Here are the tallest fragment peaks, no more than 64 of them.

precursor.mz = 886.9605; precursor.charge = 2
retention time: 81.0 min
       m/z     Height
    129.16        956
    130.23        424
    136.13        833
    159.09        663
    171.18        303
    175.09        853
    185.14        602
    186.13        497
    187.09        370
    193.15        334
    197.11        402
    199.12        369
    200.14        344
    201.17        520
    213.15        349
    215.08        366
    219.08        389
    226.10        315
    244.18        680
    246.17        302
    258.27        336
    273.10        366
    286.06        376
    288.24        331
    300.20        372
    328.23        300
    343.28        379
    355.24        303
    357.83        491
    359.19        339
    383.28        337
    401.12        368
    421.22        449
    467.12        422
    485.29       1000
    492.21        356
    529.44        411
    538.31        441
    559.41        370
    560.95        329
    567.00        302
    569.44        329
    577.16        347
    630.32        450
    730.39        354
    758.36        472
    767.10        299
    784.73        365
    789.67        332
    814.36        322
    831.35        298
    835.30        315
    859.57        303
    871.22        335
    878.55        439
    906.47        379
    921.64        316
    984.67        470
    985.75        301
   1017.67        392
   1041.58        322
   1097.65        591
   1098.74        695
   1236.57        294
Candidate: MSSDVGVILLTGN(+0.98)GPSPK [95%]
Formula: C76H129N19O27S | Intensity explained: 22% | Bonds covered: 8 of 17 | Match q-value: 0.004 | Taxon: Mycolicibacterium smegmatis | Order not fixed by the main ion series: M1-S2, S3-D4, V5-G6, T11-N13, G14-S16, P17-K18
Explained peaks: 485.29 y5; 129.16 y1-H2O; 244.18 y2; 1097.65 y11; 758.36 y8; 984.67 y10; 421.22 b4; 219.08 b2; 577.16 b6; 985.75 y10 isotope; 1236.57 y13-NH3

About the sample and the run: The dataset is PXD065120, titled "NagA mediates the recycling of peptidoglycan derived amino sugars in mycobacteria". The biological material was derived from Mycolicibacterium smegmatis. Sample conditions: material: whole cells; medium: Middlebrook 7H9; time: mid-exponential phase (OD600 0.8); genotype: wild type. Proteolysis was carried out with trypsin. Instrument for these spectra: Orbitrap Fusion. Expect fragment mass errors of up to 0.5 m/z.